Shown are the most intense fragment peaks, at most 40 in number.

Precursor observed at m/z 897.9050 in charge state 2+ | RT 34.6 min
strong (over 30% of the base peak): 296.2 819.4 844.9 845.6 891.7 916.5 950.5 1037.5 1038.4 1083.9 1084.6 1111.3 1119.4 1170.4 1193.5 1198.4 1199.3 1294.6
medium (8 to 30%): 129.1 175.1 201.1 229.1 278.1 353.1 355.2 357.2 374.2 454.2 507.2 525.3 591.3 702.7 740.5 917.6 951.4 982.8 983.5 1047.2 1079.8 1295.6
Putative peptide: LDGSQTGVSMPMSGNGEK (0.90)
Mass error: +1.7 ppm | Matched intensity: 39% | Bond coverage: 7 of 17 | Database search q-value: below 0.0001 | Protein match: Sal-like protein 4 (Sall4, Q8BX22) | Protein positions: 1026-1043 | Organism: Mus musculus | Neutral mass: 1793.795 Da | Order taken from the database: L1-D2, G3-Q5, G7-V8, P11-M12, S13-K18
What each peak is:
m/z 129.1: y1-18
m/z 201.1: a2
m/z 229.1: b2
m/z 355.2: b4-18
m/z 591.3: y6
m/z 740.5: b8-18
m/z 819.4: y8
m/z 845.6: b9
m/z 950.5: y9
m/z 951.4: y9 13C
m/z 1037.5: y10
m/z 1038.4: y10 13C
m/z 1193.5: y12
m/z 1294.6: y13
m/z 1295.6: y13 13C

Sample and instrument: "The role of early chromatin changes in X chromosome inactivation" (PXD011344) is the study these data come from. The origin of the sample is Mus musculus. Conditions of this sample: strain: TX1072 female embryonic stem cell line or derived clone; material: embryonic stem cell nuclear extract; extract: anti-FLAG immunoprecipitation, on-bead digest. enzyme=trypsin. Instrument: Orbitrap Fusion, HCD. Expect fragment mass errors of up to 0.5 m/z.